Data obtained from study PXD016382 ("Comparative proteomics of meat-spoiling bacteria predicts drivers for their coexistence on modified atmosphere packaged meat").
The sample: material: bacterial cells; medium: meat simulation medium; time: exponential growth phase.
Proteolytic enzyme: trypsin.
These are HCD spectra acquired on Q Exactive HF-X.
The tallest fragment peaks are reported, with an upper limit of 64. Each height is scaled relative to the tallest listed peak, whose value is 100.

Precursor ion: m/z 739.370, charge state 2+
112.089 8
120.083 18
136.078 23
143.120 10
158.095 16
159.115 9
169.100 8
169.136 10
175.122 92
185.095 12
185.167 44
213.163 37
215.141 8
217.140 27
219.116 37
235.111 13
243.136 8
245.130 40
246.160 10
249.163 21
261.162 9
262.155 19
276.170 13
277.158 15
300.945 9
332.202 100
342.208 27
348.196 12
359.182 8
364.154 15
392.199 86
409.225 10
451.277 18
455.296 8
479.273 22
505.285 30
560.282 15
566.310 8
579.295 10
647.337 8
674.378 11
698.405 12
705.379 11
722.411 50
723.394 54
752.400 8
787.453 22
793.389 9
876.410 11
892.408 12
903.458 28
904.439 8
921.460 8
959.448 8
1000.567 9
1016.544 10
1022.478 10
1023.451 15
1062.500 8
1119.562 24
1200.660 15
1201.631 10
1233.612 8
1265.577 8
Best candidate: IMNPTQDVFEQR
ID confidence: secure
Modified residues: none; Chemical formula: C63H100N18O21S; Bonds covered: 7 of 11; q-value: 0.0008; Observed mass: 1476.725 Da; Residues the ladder does not order: I1-M2, D7-V8, F9-Q11
Identified fragments: 112.089 Imm-R-NH3; 120.083 Imm-F; 158.095 y1-NH3; 175.122 y1; 217.140 a2; 245.130 b2; 359.182 b3; 560.282 y9++; 579.295 y4; 793.389 y6; 903.458 y7-H2O; 904.439 y7-NH3; 921.460 y7; 1022.478 y8; 1119.562 y9; 1233.612 y10